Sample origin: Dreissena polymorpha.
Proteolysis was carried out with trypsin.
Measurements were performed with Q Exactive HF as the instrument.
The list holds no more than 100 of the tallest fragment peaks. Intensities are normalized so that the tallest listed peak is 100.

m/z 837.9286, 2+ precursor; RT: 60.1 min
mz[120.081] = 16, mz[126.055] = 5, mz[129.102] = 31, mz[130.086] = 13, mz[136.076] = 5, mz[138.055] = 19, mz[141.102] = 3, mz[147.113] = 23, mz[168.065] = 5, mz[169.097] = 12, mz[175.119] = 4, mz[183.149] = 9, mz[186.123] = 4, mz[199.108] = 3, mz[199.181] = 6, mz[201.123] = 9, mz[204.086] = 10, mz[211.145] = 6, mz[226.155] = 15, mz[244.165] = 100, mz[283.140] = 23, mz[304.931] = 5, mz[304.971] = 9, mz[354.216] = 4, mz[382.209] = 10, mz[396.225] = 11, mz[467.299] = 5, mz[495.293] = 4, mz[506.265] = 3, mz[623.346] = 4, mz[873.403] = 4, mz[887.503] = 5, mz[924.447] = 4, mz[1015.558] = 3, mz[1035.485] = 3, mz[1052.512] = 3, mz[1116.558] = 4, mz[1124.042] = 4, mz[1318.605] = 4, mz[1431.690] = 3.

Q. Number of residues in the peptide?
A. The peptide has 15 residues.

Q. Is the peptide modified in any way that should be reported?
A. Yes, it carries oxidation on M9.

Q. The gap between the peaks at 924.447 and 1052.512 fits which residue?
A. The separation is 128.065, consistent with glutamine (Q) at residue mass 128.059.

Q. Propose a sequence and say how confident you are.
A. IPANVQQGM(ox)TLFDPK
P(correct): 0.99
Could also be: nothing close

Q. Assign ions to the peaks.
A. 244.165 (y2), 129.102 (y1-H2O), 283.140 (internal-PAN), 147.113 (y1), 120.081 (immonium F), 226.155 (y2-H2O), 130.086 (y1-NH3), 169.097 (internal-PA), 396.225 (b4), 382.209 (internal-PANV), 183.149 (a2), 211.145 (b2), 467.299 (a5), 495.293 (b5), 623.346 (b6), 924.447 (y8), 506.265 (y4), 1431.690 (b13), 1052.512 (y9), 1035.485 (y9-NH3), 141.102 (internal-PA-CO)

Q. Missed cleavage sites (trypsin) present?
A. No.

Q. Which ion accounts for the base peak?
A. m/z 244.165 is identified as y2, representing the last 2 residues (PK), charge 1+.